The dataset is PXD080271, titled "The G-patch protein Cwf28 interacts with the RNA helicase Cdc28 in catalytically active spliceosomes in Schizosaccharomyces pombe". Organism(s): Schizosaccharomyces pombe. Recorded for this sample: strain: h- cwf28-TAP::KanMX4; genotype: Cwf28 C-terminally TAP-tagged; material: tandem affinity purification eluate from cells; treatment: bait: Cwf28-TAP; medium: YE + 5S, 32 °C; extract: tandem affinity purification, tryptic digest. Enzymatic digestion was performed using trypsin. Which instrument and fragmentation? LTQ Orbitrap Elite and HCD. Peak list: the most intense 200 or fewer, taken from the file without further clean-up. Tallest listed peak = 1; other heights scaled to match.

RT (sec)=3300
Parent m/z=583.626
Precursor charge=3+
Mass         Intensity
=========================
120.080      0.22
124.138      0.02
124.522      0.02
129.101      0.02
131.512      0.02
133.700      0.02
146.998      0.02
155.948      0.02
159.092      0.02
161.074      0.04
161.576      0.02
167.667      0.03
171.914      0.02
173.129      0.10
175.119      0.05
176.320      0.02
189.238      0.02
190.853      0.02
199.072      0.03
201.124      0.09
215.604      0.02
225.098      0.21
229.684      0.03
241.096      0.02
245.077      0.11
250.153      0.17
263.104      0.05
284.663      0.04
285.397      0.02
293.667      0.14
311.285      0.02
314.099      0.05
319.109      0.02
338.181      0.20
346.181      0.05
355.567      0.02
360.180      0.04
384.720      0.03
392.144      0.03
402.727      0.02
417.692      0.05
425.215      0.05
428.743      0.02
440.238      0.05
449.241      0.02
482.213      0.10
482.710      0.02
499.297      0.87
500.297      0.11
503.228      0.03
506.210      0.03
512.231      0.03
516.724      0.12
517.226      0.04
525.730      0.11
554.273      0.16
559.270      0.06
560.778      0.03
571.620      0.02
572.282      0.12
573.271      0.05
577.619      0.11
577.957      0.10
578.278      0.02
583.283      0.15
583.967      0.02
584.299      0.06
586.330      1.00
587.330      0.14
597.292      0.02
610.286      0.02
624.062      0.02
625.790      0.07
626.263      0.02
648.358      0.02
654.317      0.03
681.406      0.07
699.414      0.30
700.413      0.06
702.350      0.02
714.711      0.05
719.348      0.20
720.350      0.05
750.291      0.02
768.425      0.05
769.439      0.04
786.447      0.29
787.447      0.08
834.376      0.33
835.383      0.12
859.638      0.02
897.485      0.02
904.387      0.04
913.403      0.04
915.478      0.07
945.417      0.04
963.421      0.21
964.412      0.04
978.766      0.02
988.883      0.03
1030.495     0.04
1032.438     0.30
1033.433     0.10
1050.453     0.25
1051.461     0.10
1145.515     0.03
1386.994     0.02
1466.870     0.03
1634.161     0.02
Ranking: {"SHISFFDESLSPQVR": "99%"}
Share of listed intensity explained: 80% | Protein: Pre-mRNA-splicing factor cwf3 (cwf3, Q9P7R9) | Organism: Schizosaccharomyces pombe | Observed mass: 1747.856 Da | Order not fixed by the main ion series: S1-H2, P12-V14
Fragment annotation:
| m/z | ion |
|---|---|
| 120.080 | imm. F |
| 173.129 | int(IS-CO) |
| 175.119 | y1 |
| 201.124 | int(IS) |
| 225.098 | b2 |
| 245.077 | int(DE) |
| 250.153 | y4^2 |
| 263.104 | int(FD) |
| 284.663 | y5-H2O^2 |
| 293.667 | y5^2 |
| 338.181 | b3 |
| 360.180 | b6^2 |
| 384.720 | y7-H2O^2 |
| 392.144 | int(FDE) |
| 417.692 | b7^2 |
| 425.215 | b4 |
| 449.241 | y8-H2O^2 |
| 482.213 | b8^2 |
| 482.710 | b8^2 13C |
| 499.297 | y4 |
| 500.297 | y4 13C |
| 516.724 | b9-H2O^2 |
| 517.226 | b9-H2O^2 13C |
| 525.730 | b9^2 |
| 554.273 | b5-H2O |
| 572.282 | b5 |
| 573.271 | b10-H2O^2 |
| 577.619 | precursor-H2O^3 |
| 577.957 | precursor-H2O^3 13C |
| 586.330 | y5 |
| 587.330 | y5 13C |
| 625.790 | b11^2 |
| 654.317 | y11-NH3^2 |
| 681.406 | y6-H2O |
| 699.414 | y6 |
| 700.413 | y6 13C |
| 719.348 | b6 |
| 720.350 | b6 13C |
| 786.447 | y7 |
| 787.447 | y7 13C |
| 834.376 | b7 |
| 835.383 | b7 13C |
| 897.485 | y8-H2O |
| 945.417 | b8-H2O |
| 963.421 | b8 |
| 1032.438 | b9-H2O |
| 1033.433 | b9-H2O 13C |
| 1050.453 | b9 |
| 1051.461 | b9 13C |
| 1145.515 | b10-H2O |